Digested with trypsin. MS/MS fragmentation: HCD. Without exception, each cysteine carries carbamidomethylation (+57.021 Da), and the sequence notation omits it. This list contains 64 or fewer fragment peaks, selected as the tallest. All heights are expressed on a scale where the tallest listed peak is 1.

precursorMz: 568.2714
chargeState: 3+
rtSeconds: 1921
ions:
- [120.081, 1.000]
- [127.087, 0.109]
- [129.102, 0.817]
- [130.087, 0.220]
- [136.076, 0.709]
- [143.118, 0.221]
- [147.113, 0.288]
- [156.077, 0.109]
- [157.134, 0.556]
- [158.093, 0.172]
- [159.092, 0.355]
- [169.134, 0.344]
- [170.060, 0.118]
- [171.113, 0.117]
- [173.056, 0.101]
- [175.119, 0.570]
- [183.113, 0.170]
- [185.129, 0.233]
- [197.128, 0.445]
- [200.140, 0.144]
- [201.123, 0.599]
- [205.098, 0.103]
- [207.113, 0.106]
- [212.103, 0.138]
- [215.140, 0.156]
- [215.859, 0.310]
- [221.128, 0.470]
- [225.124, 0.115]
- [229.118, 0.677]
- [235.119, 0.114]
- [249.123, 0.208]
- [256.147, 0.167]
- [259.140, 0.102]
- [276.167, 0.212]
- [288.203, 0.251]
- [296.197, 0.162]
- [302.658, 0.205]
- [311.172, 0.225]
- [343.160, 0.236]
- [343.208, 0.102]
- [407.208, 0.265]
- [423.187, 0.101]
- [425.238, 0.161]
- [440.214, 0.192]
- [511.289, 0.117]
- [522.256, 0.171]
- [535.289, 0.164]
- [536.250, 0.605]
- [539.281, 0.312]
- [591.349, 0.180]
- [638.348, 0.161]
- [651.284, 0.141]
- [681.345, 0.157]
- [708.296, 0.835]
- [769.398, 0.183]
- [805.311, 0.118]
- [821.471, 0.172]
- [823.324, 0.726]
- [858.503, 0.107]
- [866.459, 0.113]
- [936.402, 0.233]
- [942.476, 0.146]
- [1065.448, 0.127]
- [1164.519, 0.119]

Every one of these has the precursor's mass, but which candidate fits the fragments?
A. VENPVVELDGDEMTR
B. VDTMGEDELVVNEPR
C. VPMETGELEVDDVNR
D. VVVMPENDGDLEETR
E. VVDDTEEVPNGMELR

It's A: VENPVVELDGDEMTR. In terms of matched b and y ions, the counts are 15 for A, 1 for B, 2 for C, 3 for D and 2 for E.

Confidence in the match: 99%
Assignments: y1-17 at 158.093; y1 at 175.119; a2 at 201.123; b2 at 229.118; y2-17 at 259.140; y2 at 276.167; PVV internal at 296.197; NPV internal at 311.172; b3 at 343.160; y3 at 407.208; b4-17 at 423.187; PVVE internal at 425.238; b4 at 440.214; a5 at 511.289; b5-17 at 522.256; y4 at 536.250; b5 at 539.281; b6 at 638.348; y5 at 651.284; y6 at 708.296; y7-18 at 805.311; y7 at 823.324; y8 at 936.402; y9 at 1065.448; y10 at 1164.519